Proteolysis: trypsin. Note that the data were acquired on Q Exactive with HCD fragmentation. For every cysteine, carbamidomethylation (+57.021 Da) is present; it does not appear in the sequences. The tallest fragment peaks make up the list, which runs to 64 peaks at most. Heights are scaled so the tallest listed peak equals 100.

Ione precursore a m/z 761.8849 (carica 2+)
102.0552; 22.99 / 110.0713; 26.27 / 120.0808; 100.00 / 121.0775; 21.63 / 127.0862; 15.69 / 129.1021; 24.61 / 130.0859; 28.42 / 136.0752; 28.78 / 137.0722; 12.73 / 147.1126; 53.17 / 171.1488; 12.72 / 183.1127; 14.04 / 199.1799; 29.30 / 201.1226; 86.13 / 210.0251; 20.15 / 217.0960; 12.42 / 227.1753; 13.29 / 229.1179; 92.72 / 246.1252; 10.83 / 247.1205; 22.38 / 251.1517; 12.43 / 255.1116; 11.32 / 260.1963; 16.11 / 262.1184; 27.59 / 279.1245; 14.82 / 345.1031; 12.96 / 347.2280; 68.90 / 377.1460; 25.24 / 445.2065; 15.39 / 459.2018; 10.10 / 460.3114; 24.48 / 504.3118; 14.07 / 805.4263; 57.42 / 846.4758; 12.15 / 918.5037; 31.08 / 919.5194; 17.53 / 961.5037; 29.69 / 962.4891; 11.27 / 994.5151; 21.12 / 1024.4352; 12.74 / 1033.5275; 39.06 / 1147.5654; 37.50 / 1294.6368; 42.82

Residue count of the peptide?
Peptide length = 13 residues.

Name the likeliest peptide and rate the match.
VEFNDLCNAISLK (confident)

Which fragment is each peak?
102.0552 [immonium E], 120.0808 [immonium F], 129.1021 [y1-H2O], 130.0859 [y1-NH3], 147.1126 [y1], 201.1226 [a2], 229.1179 [b2], 260.1963 [y2], 262.1184 [int FN], 347.2280 [y3], 377.1460 [int FND], 459.2018 [int LCNA], 460.3114 [y4], 805.4263 [y7], 918.5037 [y8], 1033.5275 [y9], 1147.5654 [y10], 1294.6368 [y11]

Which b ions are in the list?
b2.

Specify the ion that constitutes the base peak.
m/z 120.0808 is assigned as immonium F, that is, the immonium ion of phenylalanine.

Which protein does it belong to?
Putative two-pore calcium channel (PpTPC1, Q05KM6), residues 403 to 415.

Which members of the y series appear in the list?
y1, y2, y3, y4, y7, y8, y9, y10 and y11.